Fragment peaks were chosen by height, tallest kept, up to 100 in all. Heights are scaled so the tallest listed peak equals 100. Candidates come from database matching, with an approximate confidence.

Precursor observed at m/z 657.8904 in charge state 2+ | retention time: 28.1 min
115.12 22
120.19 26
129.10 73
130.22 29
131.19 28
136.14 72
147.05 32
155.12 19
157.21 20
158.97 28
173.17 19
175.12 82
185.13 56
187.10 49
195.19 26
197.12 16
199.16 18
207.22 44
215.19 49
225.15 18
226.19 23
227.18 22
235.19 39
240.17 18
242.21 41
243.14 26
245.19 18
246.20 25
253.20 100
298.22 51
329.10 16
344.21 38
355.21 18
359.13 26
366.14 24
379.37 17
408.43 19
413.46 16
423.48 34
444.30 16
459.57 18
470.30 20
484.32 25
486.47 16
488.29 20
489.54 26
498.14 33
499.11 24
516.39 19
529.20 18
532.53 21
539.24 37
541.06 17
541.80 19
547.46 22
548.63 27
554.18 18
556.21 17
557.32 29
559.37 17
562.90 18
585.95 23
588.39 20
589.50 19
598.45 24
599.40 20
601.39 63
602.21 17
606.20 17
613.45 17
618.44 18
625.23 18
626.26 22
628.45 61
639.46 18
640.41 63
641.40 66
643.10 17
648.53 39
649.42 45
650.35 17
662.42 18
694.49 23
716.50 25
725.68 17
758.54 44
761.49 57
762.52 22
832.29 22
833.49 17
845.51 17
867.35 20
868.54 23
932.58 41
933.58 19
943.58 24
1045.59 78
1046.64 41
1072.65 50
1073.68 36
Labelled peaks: 175.12 -> y(1); 618.44 -> y(5); 845.51 -> y(7); 423.48 -> y(7)++; 242.21 -> b(2); 470.30 -> b(4); 598.45 -> b(5); 157.21 -> y(1)-H2O; 225.15 -> b(2)-NH3; 329.10 -> a(3)
Putative peptide: KLDIKVETVNR (probable)
PTMs: none
Elemental formula: C57H103N17O18
Calculated monoisotopic mass: 1313.7667 Da
Precursor error: -0.3 ppm
Matched intensity: 10%
Cleavages seen: 5 of 10
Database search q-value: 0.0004
Protein match: Kin of IRRE-like protein 1 (KIRREL1, Q96J84)
Position in protein: 535-545
Organism: Homo sapiens
Order not shown by the fragments: K1-L2, D3-I4, E7-N10

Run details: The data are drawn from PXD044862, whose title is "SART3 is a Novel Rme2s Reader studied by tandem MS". The sample was sourced from Homo sapiens. Sample details: strain: HEK293T; material: cells; extract: GFP-Trap immunoprecipitation. Protease for the digest: trypsin. Mass spectrometer Orbitrap Fusion, fragmentation HCD. Fragment masses are of low resolution, good to about 0.5 m/z.